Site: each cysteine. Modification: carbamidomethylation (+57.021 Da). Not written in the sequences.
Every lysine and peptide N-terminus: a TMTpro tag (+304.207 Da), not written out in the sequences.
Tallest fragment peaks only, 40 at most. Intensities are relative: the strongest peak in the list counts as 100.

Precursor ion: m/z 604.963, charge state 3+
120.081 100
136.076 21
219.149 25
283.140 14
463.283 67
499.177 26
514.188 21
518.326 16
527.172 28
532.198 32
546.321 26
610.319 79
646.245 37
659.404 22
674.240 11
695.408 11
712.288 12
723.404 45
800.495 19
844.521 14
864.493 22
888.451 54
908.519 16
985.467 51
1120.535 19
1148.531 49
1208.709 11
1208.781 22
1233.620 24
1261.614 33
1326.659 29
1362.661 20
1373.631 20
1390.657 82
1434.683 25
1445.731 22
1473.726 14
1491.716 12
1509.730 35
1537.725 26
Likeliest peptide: TGM(ox)LPANYIEFVN plus an aluminium ion in place of three protons (+23.958 Da), site not determined
Confidence in the match: weak
Measured neutral mass: 1811.867 Da
Marked peaks: 120.081 imm. F, 136.076 imm. Y, 283.140 int. PAN, 463.283 b2, 514.188 y4-H2O, 532.198 y4, 546.321 b3-CH4SO, 610.319 b3, 659.404 b4-CH4SO, 695.408 a4, 712.288 int. PANYIE(al), 723.404 b4, 1434.683 b10

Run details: The sample comes from Python bivittatus. The proteins were cleaved with trypsin. Tandem mass spectra were obtained on Q Exactive HF-X. Fragment m/z values are singly charged equivalents where a charge could be assigned, and as recorded otherwise.